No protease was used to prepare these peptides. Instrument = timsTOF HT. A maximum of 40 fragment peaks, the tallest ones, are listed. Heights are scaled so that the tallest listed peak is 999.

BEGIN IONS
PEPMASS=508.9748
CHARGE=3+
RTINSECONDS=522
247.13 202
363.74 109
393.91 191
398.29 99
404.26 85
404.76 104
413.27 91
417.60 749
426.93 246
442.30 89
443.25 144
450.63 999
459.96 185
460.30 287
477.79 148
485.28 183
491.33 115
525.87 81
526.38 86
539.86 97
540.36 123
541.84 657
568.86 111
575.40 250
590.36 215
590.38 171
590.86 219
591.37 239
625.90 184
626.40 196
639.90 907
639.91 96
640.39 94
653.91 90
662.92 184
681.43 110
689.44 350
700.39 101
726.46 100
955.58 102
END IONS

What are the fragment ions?
y2 +VE (247.13), y4 +PV (443.25), y6 +EK (700.39), y11(2+) (662.92), b4 (485.28), b6 +IK (726.46), b6(2+) (363.74), b7(2+) +V (413.27), b8(2+) +E (477.79), b9(2+) +K (541.84), b10(2+) +P (590.36), b11(2+) +V (639.90), b12(2+) +V (689.44), y11-H2O(2+) (653.91), b7-H2O(2+) (404.26), b7-NH3(2+) (404.76), int(KRI) (398.29), int(KRIK) (526.38), b10(2+)+i (590.86)

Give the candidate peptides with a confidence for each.
#1 AEKRIKVEKPVVE, 99%

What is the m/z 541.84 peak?
m/z 541.84, ion b9(2+), the first 9 residues (AEKRIKVEK), charge 2+.